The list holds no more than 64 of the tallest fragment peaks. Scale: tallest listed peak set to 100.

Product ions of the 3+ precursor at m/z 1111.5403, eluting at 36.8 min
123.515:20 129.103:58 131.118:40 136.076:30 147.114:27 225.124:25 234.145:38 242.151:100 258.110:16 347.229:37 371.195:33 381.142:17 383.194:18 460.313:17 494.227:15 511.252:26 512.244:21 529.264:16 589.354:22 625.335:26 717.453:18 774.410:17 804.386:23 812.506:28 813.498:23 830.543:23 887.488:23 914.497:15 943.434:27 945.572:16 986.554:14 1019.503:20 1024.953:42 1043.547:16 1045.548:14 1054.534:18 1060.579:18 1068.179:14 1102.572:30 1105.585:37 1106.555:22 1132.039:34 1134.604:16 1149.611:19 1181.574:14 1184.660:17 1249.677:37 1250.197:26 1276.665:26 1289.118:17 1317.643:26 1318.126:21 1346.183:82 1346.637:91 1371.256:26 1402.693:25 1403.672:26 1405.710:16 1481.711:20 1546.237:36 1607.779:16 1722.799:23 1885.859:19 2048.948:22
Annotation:
m/z 129.103: y1-H2O
m/z 136.076: imm Y
m/z 147.114: y1
m/z 225.124: b2-NH3
m/z 234.145: y2
m/z 242.151: b2
m/z 258.110: internal-QE
m/z 347.229: y3
m/z 371.195: b3
m/z 460.313: y4
m/z 511.252: b5-H2O
m/z 512.244: b5-NH3
m/z 529.264: b5
m/z 589.354: y5
m/z 717.453: y6
m/z 804.386: y14^2
m/z 813.498: y7-NH3
m/z 830.543: y7
m/z 943.434: y16^2
m/z 945.572: y8
m/z 1024.953: y17^2
m/z 1043.547: y9-NH3
m/z 1060.579: y9
m/z 1132.039: y19^2
m/z 1181.574: y20^2
m/z 1276.665: y11
m/z 1289.118: y22^2
m/z 1317.643: y23^2
m/z 1402.693: y25^2
m/z 1405.710: y12
m/z 1481.711: y27^2
m/z 1546.237: y28^2
m/z 1607.779: y14
m/z 1722.799: y15
m/z 1885.859: y16
m/z 2048.948: y17
Candidates: {"IQEGTLGGNTVTIYYDSDESEDDIKEIISK": 0.99}
PTMs: none; Monoisotopic mass: 3331.5831 Da; Explained intensity: 56%; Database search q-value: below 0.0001; Protein match: Chemotaxis protein CheA (cheA, Q6LYR1); Protein positions: 470-499; Observed mass: 3331.599 Da; Residues whose order the peaks leave open: I1-Q2, G4-T5, L6-G7, N9-T10, T12-I13, S17-D18, S20-E21

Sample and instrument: The study covers Nitratidesulfovibrio vulgaris str. Hildenborough and Methanococcus maripaludis S2. Conditions of this sample: treatment: monoculture; material: whole cells; medium: CCMA medium, anaerobic, 37 °C; time: stationary phase. The protein sample was treated with trypsin for digestion. Spectra were recorded on Orbitrap Exploris 480 using HCD fragmentation.